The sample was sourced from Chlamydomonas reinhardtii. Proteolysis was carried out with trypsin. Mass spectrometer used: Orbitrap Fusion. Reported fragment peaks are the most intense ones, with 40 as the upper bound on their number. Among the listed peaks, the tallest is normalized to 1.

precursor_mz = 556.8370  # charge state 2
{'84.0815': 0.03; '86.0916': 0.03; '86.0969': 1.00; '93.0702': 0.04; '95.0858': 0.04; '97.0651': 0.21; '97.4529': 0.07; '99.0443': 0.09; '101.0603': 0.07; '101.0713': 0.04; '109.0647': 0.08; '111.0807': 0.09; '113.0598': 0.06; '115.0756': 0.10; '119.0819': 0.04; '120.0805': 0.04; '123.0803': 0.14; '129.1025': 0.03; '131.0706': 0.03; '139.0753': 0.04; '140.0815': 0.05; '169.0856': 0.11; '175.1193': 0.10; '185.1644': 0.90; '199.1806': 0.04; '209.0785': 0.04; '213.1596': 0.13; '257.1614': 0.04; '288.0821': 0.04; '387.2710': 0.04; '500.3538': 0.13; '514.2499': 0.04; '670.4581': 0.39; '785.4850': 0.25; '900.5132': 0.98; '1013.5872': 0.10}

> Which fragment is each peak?
y1 +R = 175.1193, y3 +IV = 387.2710, y4 +L = 500.3538, y6 +GL = 670.4581, y7 +D = 785.4850, y8 +D = 900.5132, y9 +I = 1013.5872, b2 +VI = 213.1596, y2-NH3 = 257.1614, a2 = 185.1644, internal DDG = 288.0821, imm L/I = 86.0969

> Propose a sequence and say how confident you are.
VIDDGLLIVR (prob. 99%)

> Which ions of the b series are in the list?
b2.

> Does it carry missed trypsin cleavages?
No, none.

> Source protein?
Peptidyl-prolyl cis-trans isomerase (CHLRE_12g533800v5, A8IVQ7), residues 152 to 161.